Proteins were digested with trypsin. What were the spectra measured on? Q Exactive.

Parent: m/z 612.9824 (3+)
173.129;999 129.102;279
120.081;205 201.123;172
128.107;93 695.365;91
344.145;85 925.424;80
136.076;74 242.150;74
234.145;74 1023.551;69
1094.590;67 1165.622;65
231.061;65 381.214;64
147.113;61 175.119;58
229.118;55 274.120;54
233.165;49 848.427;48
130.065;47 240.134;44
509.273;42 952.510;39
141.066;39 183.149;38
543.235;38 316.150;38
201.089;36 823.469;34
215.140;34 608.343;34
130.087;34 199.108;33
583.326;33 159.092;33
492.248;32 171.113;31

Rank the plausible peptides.
SIDDLQAAAEKSVQFSK
Probability: 0.99

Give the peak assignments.
120.08 F immonium, 129.10 y1-H2O+, 130.09 y1-NH3+, 147.11 y1+, 173.13 a2+, 201.09 int(AE), 201.12 b2+, 229.12 int(ID), 231.06 int(DD), 234.15 y2+, 242.15 int(LQ), 316.15 b3+, 344.15 int(IDD), 381.21 y3+, 492.25 y4-NH3+, 509.27 y4+, 608.34 y5+, 823.47 y7+, 952.51 y8+, 1023.55 y9+, 1094.59 y10+, 1165.62 y11+

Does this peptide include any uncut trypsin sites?
The number of missed sites is 1: after K11.

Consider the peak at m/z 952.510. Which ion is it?
m/z 952.510: y8+, the last 8 residues (EKSVQFSK), charge 1+.

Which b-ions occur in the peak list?
b2 and b3.